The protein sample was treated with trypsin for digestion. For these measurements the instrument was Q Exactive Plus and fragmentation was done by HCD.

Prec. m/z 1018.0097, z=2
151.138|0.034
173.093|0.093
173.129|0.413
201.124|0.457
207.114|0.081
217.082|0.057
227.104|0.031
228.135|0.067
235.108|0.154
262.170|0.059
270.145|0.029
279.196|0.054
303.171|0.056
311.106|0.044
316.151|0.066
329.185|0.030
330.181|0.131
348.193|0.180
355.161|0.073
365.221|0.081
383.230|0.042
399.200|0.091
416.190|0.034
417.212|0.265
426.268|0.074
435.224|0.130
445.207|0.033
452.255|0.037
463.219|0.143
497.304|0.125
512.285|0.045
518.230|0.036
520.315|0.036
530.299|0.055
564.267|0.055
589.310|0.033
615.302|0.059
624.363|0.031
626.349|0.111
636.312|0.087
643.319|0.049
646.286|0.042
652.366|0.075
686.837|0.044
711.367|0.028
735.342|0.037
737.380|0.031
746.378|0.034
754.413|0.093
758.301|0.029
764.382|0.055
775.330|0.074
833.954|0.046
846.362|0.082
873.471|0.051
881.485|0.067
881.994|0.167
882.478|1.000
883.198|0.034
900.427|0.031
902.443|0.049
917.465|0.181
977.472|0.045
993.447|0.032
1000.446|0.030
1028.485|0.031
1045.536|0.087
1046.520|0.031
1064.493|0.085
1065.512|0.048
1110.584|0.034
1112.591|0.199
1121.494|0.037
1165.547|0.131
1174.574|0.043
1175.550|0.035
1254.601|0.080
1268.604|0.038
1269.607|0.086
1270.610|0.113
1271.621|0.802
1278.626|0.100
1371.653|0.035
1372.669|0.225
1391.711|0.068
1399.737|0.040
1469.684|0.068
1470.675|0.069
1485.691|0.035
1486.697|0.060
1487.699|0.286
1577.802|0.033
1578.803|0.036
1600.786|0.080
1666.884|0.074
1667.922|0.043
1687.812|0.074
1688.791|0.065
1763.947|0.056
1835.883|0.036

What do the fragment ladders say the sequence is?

Converting the precursor at m/z 1018.0097 (2+) to neutral mass gives 2034.005 Da.

y series, C-terminal residue first, counted from water plus a proton (19.018):
y1 151.138: +132.120 = K(+4.03)
y2 279.196: +128.058 = Q
y3 426.268: +147.072 = F
y4 497.304: +71.036 = A
y5 626.349: +129.045 = E
y6 754.413: +128.064 = Q
y7 917.465: +163.052 = Y
y8 1045.536: +128.071 = Q
y9 1174.574: +129.038 = E
y10 1271.621: +97.047 = P
y11 1372.669: +101.048 = T
y12 1487.699: +115.030 = D
y13 1600.786: +113.087 = L/I
y14 1687.812: +87.026 = S
MH+ - last y ion: 347.20 = an unassigned stretch

Reading the b ions from the N-terminus, with a proton (1.007) as the start:
b2 201.124: +200.117 = possibly L/I + S, or T + V (order not shown)
b3 348.193: +147.069 = F
b4 435.224: +87.031 = S
b? 764.382: +329.158 = an unassigned stretch

The steps fix [200.117 Da]FSLDTPEQYQEAFQK[Label:2H(4)], where a mass stands for residues that they leave open. Any L could be I.

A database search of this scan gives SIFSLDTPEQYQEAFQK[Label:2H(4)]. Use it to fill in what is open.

SI accounts for the 200.117 gap (calc. 200.116).
The peptide's calculated mass is 2033.988 Da.

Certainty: 0.99
Fragment matches:
151.138 y1
173.129 a2
201.124 b2
207.114 int(FS-CO)
217.082 int(DT)
227.104 int(PE)
235.108 int(FS)
262.170 y2-NH3
279.196 y2
316.151 int(SLD)
330.181 b3-H2O
348.193 b3
355.161 int(PEQ)
417.212 b4-H2O
426.268 y3
435.224 b4
463.219 int(FSLD)
497.304 y4
530.299 b5-H2O
626.349 y5
636.312 y10++
646.286 int(PEQYQ)
686.837 y11++
735.342 y12-H2O++
737.380 y6-NH3
746.378 b7-H2O
754.413 y6
764.382 b7
775.330 int(PEQYQE)
900.427 y7-NH3
917.465 y7
1028.485 y8-NH3
1045.536 y8
1174.574 y9
1254.601 y10-NH3
1271.621 y10
1372.669 y11
1469.684 y12-H2O
1470.675 y12-NH3
1487.699 y12
1600.786 y13
1687.812 y14